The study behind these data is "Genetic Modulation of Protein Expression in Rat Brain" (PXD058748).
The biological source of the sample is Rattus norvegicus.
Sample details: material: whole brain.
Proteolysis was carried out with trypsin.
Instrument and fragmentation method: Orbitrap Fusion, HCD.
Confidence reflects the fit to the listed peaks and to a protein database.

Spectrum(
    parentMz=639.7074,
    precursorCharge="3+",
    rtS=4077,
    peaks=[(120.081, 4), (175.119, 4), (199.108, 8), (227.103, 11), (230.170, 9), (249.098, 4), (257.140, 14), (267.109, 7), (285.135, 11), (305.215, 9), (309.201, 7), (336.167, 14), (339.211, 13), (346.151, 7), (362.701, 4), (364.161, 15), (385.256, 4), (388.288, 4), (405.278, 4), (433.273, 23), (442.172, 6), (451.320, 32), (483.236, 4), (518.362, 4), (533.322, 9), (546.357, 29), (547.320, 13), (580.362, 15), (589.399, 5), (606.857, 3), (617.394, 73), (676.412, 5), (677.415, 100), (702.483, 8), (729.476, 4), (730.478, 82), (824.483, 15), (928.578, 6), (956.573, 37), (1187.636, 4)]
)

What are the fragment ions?
120.081 is immonium F; 199.108 is int PE-CO; 227.103 is int PE; 249.098 is int EH-H2O; 257.140 is int HF-CO; 267.109 is int EH; 285.135 is int HF; 305.215 is cleaved tag; 339.211 is y3++; 346.151 is int PEH-H2O; 364.161 is int PEH; 405.278 is a1; 433.273 is b1; 451.320 is y1; 518.362 is a2; 546.357 is b2; 547.320 is b7++; 580.362 is y2; 589.399 is a3; 617.394 is b3; 677.415 is y3; 702.483 is a4; 730.478 is b4; 824.483 is y4; 928.578 is a6; 956.573 is b6; 1187.636 is y7

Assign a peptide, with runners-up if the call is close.
(+304.21)-QLALPEHFPEK(+304.21) [0.99]

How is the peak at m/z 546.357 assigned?
The peak at m/z 546.357 is the ion b2, which here means the first 2 residues (QL), charge 1+.

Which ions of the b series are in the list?
b1, b2, b3, b4, b6 and b7.